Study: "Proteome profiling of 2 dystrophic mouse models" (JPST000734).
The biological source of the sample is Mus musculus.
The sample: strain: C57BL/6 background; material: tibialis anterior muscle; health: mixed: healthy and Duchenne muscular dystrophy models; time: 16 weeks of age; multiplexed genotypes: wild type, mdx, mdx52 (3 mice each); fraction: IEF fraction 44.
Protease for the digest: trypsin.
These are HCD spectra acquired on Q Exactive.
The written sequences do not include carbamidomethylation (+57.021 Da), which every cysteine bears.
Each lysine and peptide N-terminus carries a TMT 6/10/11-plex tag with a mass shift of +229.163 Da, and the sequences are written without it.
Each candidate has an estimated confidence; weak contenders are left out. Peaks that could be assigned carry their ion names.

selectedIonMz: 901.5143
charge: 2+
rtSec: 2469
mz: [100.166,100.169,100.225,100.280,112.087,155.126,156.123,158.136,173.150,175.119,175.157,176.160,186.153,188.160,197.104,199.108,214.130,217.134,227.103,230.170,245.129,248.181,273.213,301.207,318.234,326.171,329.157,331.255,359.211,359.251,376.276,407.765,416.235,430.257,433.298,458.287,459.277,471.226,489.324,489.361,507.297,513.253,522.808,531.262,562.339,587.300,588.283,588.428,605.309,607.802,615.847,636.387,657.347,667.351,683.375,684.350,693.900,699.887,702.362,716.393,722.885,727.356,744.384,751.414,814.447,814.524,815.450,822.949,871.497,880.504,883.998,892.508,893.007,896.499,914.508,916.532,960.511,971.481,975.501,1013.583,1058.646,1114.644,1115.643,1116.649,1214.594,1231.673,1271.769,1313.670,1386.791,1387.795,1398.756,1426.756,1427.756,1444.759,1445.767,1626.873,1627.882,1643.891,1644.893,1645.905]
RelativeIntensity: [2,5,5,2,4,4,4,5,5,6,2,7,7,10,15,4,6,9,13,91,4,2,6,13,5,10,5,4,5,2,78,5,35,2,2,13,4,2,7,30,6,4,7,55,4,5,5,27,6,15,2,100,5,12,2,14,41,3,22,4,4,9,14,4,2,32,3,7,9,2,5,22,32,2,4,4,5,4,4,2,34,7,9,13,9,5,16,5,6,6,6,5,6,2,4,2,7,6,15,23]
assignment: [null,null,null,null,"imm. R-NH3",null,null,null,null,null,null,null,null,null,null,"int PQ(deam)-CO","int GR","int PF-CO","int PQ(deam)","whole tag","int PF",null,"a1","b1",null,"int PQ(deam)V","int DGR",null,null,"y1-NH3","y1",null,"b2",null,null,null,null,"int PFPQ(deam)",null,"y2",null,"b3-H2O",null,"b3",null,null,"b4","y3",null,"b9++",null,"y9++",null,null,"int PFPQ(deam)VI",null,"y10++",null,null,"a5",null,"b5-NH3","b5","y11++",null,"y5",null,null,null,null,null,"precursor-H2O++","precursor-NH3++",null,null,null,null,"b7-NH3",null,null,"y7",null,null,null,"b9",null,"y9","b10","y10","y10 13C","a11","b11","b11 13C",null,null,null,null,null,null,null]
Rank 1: ADDGRPFPQ(deam)VIK
Assignment confidence: 98%
Close rivals: none in contention
Mods: deamidation on Q9; Molecular formula: C76[13C]8H134N18[15N]2O23; Calculated monoisotopic mass: 1801.0140 Da; Mass error: +0.0 ppm; Cleavages seen: 9 of 11; Precursor neutral mass: 1801.014 Da; Stretches of unproven order: P6-F7, P8-Q9